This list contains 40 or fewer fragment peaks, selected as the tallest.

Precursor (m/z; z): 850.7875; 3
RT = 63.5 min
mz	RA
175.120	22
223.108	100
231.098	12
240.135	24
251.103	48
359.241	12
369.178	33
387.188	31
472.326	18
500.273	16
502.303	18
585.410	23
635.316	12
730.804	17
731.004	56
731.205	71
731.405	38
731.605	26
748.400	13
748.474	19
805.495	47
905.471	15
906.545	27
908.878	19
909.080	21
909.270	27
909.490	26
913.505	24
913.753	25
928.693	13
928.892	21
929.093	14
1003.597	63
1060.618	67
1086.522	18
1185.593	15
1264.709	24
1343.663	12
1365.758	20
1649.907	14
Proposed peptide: SYISDVVHGQVTGFGPTGYLLALR
Estimated probability: 0.99
Formula: C117H180N30O34
Theoretical neutral mass: 2549.3278 Da
Explained intensity: 52%
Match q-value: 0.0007
Protein match: 3-dehydroquinate dehydratase (aroQ, A0A0S4KWZ7)
Observed mass: 2549.341 Da
Peak labels:
y1	175.120
y3	359.241
y4	472.326
y5	585.410
y6	748.474
y7	805.495
y8	906.545
y9	1003.597
y9++	502.303
y10	1060.618
y12	1264.709
y13	1365.758
y16	1649.907
b2	251.103
b10	1086.522
b11	1185.593
b13	1343.663
b12-NH3++	635.316
a2	223.108

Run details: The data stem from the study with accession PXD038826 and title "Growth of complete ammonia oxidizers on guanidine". The sample was prepared from Candidatus Nitrospira inopinata. Cells lysed in urea/thiourea, reduced with DTT, alkylated with iodoacetamide, trypsin digested, desalted on C18 ZipTips; nanoLC-MS on Q Exactive HF, Orbitrap MS 350-1550 m/z at 120,000 resolution. The sample was digested using trypsin. The instrument was Q Exactive HF, and the fragmentation method was HCD.